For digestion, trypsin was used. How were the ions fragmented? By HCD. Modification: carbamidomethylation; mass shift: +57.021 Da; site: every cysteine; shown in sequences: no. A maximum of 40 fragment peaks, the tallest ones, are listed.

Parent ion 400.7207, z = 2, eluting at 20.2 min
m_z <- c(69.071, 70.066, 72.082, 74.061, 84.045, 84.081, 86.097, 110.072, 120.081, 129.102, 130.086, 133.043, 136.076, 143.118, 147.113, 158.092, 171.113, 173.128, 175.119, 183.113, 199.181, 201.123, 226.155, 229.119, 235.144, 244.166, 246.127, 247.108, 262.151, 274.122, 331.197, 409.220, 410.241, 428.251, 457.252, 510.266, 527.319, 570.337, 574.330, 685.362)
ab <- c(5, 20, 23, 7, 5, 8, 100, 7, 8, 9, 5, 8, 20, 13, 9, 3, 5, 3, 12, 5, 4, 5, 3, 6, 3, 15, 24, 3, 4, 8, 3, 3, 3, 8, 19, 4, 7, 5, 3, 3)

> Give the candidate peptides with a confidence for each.
CLVPSPK (high)

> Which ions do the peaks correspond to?
P immonium (70.066); V immonium (72.082); K-NH3 immonium (84.081); L/I immonium (86.097); y1-H2O (129.102); y1-NH3 (130.086); a1 (133.043); y1 (147.113); y2-H2O (226.155); y2 (244.166); a2 (246.127); b2 (274.122); y3 (331.197); y4-H2O (410.241); y4 (428.251); y5 (527.319)